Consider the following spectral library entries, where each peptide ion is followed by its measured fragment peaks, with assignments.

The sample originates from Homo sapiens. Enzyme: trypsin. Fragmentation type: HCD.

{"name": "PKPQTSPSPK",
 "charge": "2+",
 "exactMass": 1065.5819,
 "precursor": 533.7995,
 "peakList": [[110.071, 55], [122.174, 24], [129.102, 817, "y1-H2O"], [129.114, 56], [147.114, 29, "y1"], [223.155, 94], [226.115, 78], [226.156, 328, "b2"], [244.165, 89, "y2"], [251.150, 43], [307.783, 28], [412.713, 31, "y8-NH3++"], [421.224, 190, "y8++"], [428.250, 63, "y4"], [485.270, 74, "y9++"], [616.332, 101, "y6"], [744.398, 45, "y7"], [818.407, 122], [823.428, 54, "b8"], [841.441, 999, "y8"]]}
Confidence in the match: 0.99

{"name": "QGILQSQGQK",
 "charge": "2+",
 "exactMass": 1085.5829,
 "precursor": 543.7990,
 "peakList": [[129.101, 373, "y1-H2O"], [130.085, 162, "y1-NH3"], [143.117, 76, "internal GI-CO"], [147.112, 349, "y1"], [159.111, 88], [168.076, 144, "b2-H2O"], [171.112, 111, "internal GI"], [173.127, 102], [175.118, 227], [178.185, 249], [178.205, 188], [186.086, 386, "b2"], [187.143, 149], [200.139, 86], [201.122, 220], [228.097, 110], [241.190, 192], [242.150, 157, "internal LQ"], [244.165, 312], [254.149, 154], [258.110, 85], [258.143, 77, "y2-NH3"], [269.185, 123], [281.160, 84, "b3-H2O"], [282.145, 139, "b3-NH3"], [299.171, 386, "b3"], [312.155, 210], [313.022, 172], [315.030, 429], [329.186, 86], [332.192, 293, "y3"], [342.166, 140], [359.202, 203], [367.235, 132], [373.803, 79], [391.813, 201], [394.243, 122, "b4-H2O"], [395.225, 138, "b4-NH3"], [404.078, 501], [413.203, 206], [429.766, 189], [455.250, 135], [460.253, 92, "y4"], [467.790, 146], [480.243, 224], [515.294, 122], [521.707, 84], [522.302, 81, "b5-H2O"], [525.289, 87], [526.283, 277], [526.777, 106], [534.792, 999, "precursor-H2O++"], [547.283, 778, "y5"], [599.312, 78], [602.327, 330], [657.331, 155, "y6-H2O"], [658.317, 349, "y6-NH3"], [675.341, 558, "y6"], [713.361, 75], [730.383, 242], [771.392, 111, "y7-NH3"], [788.425, 741, "y7"], [901.509, 141, "y8"], [958.544, 101]]}
Confidence in the match: 0.99